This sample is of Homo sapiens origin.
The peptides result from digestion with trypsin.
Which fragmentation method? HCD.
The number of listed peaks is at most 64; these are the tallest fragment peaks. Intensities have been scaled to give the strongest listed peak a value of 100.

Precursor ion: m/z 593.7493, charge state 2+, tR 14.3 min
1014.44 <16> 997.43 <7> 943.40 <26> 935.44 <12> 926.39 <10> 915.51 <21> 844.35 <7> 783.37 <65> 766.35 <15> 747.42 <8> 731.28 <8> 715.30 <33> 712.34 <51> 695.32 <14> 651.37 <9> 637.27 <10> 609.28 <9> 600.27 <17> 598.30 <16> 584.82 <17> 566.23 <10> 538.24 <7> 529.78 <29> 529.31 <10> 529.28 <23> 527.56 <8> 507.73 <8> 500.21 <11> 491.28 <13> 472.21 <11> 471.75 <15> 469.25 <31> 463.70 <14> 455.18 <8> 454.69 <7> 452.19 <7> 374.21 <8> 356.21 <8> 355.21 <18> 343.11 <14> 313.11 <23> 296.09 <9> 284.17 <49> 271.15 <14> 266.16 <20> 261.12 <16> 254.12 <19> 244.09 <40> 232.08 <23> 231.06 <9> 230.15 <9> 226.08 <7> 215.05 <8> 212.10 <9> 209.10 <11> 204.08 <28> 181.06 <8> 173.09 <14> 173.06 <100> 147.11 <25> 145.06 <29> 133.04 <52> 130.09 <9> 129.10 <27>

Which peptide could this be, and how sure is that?
(+43.01)-EAC(+57.02)ANENAHK
Estimated confidence: confident, 99%
Alternatives: -

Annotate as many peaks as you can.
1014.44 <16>[y9] 997.43 <7>[?] 943.40 <26>[y8] 935.44 <12>[?] 926.39 <10>[?] 915.51 <21>[?] 844.35 <7>[?] 783.37 <65>[y7] 766.35 <15>[y7-17] 747.42 <8>[?] 731.28 <8>[?] 715.30 <33>[?] 712.34 <51>[y6] 695.32 <14>[?] 651.37 <9>[?] 637.27 <10>[?] 609.28 <9>[?] 600.27 <17>[?] 598.30 <16>[y5] 584.82 <17>[?] 566.23 <10>[?] 538.24 <7>[?] 529.78 <29>[?] 529.31 <10>[?] 529.28 <23>[?] 527.56 <8>[?] 507.73 <8>[y9^2] 500.21 <11>[?] 491.28 <13>[?] 472.21 <11>[y8^2] 471.75 <15>[?] 469.25 <31>[y4] 463.70 <14>[y8-17^2] 455.18 <8>[?] 454.69 <7>[?] 452.19 <7>[internal-ENAH] 374.21 <8>[?] 356.21 <8>[?] 355.21 <18>[y3] 343.11 <14>[?] 313.11 <23>[?] 296.09 <9>[?] 284.17 <49>[y2] 271.15 <14>[?] 266.16 <20>[y2-18] 261.12 <16>[?] 254.12 <19>[?] 244.09 <40>[b2] 232.08 <23>[internal-AC(+57.02)] 231.06 <9>[?] 230.15 <9>[?] 226.08 <7>[b2-18] 215.05 <8>[?] 212.10 <9>[?] 209.10 <11>[internal-AH] 204.08 <28>[internal-AC(+57.02)-28] 181.06 <8>[?] 173.09 <14>[?] 173.06 <100>[b1] 147.11 <25>[y1] 145.06 <29>[a1] 133.04 <52>[immonium C(cam)] 130.09 <9>[y1-17] 129.10 <27>[y1-18]

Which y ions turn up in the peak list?
y1, y2, y3, y4, y5, y6, y7, y8 and y9.

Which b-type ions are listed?
b1 and b2.